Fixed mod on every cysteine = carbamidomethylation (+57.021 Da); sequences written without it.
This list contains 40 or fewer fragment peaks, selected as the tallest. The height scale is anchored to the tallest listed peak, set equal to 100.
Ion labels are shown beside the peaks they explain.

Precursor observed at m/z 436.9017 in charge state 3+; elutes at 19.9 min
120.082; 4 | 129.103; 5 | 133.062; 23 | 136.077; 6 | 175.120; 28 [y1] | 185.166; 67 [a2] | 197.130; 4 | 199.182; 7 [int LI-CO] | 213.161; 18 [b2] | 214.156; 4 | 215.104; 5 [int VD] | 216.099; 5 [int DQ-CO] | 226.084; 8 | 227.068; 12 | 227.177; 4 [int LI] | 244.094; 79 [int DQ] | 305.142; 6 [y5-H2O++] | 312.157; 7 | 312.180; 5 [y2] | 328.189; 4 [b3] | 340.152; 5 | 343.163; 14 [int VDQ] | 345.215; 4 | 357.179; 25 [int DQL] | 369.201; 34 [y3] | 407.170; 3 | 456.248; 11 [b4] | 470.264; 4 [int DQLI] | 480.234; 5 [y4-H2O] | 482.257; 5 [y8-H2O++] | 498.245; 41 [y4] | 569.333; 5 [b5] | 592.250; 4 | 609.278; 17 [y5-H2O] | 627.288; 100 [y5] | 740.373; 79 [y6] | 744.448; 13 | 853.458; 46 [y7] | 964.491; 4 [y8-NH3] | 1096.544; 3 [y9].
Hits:
#1 LVDQLIEEGHR	high
Chemical formula: C56H93N17O19; Precursor error: -0.1 ppm; Bond coverage: 9 of 10; Protein match: Putative UDP-glucose 4-epimerase (RmlB, Q1Q482); Taxon: Kuenenia stuttgartiensis; Observed mass: 1307.683 Da; Cleavage: one end was not made by the enzyme; Order not fixed by the main ion series: L1-V2

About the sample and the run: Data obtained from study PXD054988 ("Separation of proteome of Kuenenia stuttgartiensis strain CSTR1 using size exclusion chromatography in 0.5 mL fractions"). The origin of the sample is Candidatus Kuenenia stuttgartensis. Sample details: run type: fraction series; strain: CSTR1; material: cell extract; extract: size exclusion fraction F17 (0.5 mL); fraction: F17. Digestion protease: trypsin. Tandem mass spectra were obtained on Orbitrap Fusion by means of HCD fragmentation.